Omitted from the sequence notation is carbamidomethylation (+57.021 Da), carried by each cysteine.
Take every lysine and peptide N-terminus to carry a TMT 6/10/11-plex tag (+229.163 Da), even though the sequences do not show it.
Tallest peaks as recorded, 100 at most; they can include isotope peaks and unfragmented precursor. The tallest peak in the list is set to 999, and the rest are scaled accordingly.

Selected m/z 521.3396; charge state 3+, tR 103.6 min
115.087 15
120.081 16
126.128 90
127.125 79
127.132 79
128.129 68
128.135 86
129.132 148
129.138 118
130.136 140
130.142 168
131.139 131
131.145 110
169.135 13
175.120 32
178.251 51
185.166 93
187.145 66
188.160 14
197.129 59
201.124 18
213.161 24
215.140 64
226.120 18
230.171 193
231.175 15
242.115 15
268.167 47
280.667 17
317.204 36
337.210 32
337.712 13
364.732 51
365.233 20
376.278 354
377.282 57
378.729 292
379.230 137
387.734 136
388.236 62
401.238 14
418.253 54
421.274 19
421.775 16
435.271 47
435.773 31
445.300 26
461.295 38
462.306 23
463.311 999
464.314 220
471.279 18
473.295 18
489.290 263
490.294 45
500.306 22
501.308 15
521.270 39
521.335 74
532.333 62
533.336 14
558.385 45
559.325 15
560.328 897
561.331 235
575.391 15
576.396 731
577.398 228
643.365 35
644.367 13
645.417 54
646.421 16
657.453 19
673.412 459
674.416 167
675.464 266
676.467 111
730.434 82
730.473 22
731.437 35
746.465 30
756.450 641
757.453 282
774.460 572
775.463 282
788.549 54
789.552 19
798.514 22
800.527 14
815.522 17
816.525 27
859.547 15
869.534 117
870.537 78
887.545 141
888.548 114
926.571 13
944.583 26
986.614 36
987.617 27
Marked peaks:
376.28,y1
463.31,y2
576.40,y3
675.46,y4
788.55,y5
445.30,y6^2
317.20,b1
418.25,b2
489.29,b3
560.33,b4
673.41,b5
774.46,b6
887.55,b7
986.61,b8
558.39,y3-H2O
657.45,y4-H2O
471.28,b3-H2O
756.45,b6-H2O
869.53,b7-H2O
461.30,a3
532.33,a4
645.42,a5
746.47,a6
859.55,a7
185.17,int LV-CO
187.15,int IT-CO
197.13,int IT-H2O
201.12,int LS
213.16,int LV
215.14,int IT
230.17,cleaved tag
126.13,reporter ion
127.13,reporter ion
127.13,reporter ion
128.13,reporter ion
128.14,reporter ion
129.13,reporter ion
129.14,reporter ion
130.14,reporter ion
130.14,reporter ion
131.14,reporter ion
131.15,reporter ion
231.18,cleaved tag M+1
377.28,y1 M+1
464.31,y2 M+1
490.29,b3 M+1
533.34,a4 M+1
561.33,b4 M+1
577.40,y3 M+1
646.42,a5 M+1
674.42,b5 M+1
676.47,y4 M+1
757.45,b6-H2O M+1
775.46,b6 M+1
789.55,y5 M+1
870.54,b7-H2O M+1
888.55,b7 M+1
987.62,b8 M+1
Sequence: STAAITLVLSK (0.99)
Modified residues: only the fixed ones
Chemical formula: C65[13C]8H130N14[15N]2O20
Calculated monoisotopic mass: 1560.9856 Da
Explained intensity: 85%
Protein: Elongation factor Tu (tuf, B8G1W4)
Residues: 28-38
Species: Desulfitobacterium hafniense
Measured neutral mass: 1560.997 Da
Peptide ends: one end was not made by the enzyme
Residues the ladder does not order: none

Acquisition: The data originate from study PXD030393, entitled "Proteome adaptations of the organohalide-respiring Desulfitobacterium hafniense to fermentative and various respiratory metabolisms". Biological source: Desulfitobacterium hafniense DCB-2. The sample: strain: DCB-2; material: cells; extract: OFF-Gel peptide fraction; fraction: 12. Digest: trypsin. Fragment spectra were generated by HCD and measured on Orbitrap Fusion Lumos.